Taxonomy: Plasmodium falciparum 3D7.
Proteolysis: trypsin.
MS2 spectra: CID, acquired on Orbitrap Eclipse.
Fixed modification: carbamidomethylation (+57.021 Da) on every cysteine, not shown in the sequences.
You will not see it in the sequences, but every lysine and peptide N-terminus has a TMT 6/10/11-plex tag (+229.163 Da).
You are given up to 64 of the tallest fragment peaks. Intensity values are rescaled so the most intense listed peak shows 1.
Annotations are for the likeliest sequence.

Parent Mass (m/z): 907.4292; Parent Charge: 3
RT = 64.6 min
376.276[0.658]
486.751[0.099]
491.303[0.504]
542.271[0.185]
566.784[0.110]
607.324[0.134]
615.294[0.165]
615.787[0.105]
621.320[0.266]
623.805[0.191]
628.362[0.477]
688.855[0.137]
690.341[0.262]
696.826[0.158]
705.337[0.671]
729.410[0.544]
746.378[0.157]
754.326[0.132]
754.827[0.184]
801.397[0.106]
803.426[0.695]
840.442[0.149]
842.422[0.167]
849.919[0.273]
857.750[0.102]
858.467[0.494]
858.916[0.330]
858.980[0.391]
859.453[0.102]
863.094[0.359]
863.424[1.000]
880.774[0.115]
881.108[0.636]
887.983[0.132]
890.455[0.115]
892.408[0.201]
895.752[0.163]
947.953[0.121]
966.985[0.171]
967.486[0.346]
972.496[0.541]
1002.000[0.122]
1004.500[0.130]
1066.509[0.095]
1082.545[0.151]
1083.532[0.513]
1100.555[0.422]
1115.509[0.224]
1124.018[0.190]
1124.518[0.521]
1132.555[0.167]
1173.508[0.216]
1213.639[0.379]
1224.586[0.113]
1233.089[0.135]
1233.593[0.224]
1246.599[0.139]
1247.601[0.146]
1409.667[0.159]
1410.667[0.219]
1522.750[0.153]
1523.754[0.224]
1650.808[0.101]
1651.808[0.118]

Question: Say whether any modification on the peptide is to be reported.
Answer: Yes. Modification entry: phosphorylation on S4.

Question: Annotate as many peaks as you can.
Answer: 376.276 = y1; 491.303 = y2; 628.362 = y3; 729.410 = y4; 972.496 = y6; 486.751 = y6 2+; 1100.555 = y7; 1213.639 = y8; 607.324 = y8 2+; 688.855 = y9 2+; 966.985 = y14 2+; 621.320 = b3; 840.442 = y5-H2O; 1082.545 = y7-H2O; 1083.532 = y7-NH3; 542.271 = y7-NH3 2+; 801.397 = y11-NH3 2+; 690.341 = b4-H3PO4; 803.426 = b5-H3PO4; 890.455 = b6-H3PO4; 1004.500 = b7-H3PO4; 1132.555 = b8-H3PO4; 1246.599 = b9-H3PO4; 1409.667 = b10-H3PO4; 1522.750 = b11-H3PO4; 1650.808 = b12-H3PO4; 1066.509 = b16-H3PO4 2+; 1124.018 = b17-H3PO4 2+; 967.486 = y14 2+ isotope; 1247.601 = b9-H3PO4 isotope; 1410.667 = b10-H3PO4 isotope; 1523.754 = b11-H3PO4 isotope; 1651.808 = b12-H3PO4 isotope

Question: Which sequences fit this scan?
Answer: NNYS(ph)ISNQNYIQNETHDK 0.95

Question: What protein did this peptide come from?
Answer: Uncharacterized protein (PF3D7_1453000, Q8IKU7), residues 774 to 791.

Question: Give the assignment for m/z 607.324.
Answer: m/z 607.324 is identified as y8 2+, representing the last 8 residues (IQNETHDK), charge 2+.